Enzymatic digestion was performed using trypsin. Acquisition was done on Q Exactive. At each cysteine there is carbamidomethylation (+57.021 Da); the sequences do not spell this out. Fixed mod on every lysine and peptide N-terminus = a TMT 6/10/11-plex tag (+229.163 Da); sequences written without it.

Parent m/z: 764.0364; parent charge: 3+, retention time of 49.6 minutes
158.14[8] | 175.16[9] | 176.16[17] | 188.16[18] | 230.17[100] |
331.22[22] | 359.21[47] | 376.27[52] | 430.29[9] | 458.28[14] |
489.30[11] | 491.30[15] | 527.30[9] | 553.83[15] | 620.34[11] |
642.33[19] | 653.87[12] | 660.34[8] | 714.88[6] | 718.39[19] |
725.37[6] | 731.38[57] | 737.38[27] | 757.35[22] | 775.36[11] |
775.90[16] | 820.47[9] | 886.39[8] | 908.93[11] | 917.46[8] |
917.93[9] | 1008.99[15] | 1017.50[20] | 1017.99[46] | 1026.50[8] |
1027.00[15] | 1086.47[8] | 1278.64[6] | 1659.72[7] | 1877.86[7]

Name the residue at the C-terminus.
K, that is, lysine.

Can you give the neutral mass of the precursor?
2289.087 Da = 3 × (m/z − 1.00728).

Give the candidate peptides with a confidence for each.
{"EVS[+79.9663]DDEAEEKEDK": "secure"}

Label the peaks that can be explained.
cleaved tag	230.17
prec-H3PO4³⁺	731.38
y1	376.27
b1	359.21
a1	331.22
b5-H3PO4	757.35
y8²⁺	718.39
b4-H3PO4	642.33
y9²⁺	775.90
y2	491.30
y5²⁺	553.83
b2	458.28
y7²⁺	653.87
y3	620.34
y4²⁺	489.30
b12-H3PO4²⁺	908.93
a2	430.29
b3-H3PO4	527.30
b8-H3PO4	1086.47
b6-H3PO4	886.39
y12-H3PO4²⁺	917.46

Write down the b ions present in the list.
b1 and b2.

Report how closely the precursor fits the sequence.
Compared with the calculated m/z (764.0363), the error amounts to +0.2 ppm.

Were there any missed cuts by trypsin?
The count is 1, after K10.

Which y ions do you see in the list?
y1, y2, y3, y4, y5, y7, y8 and y9.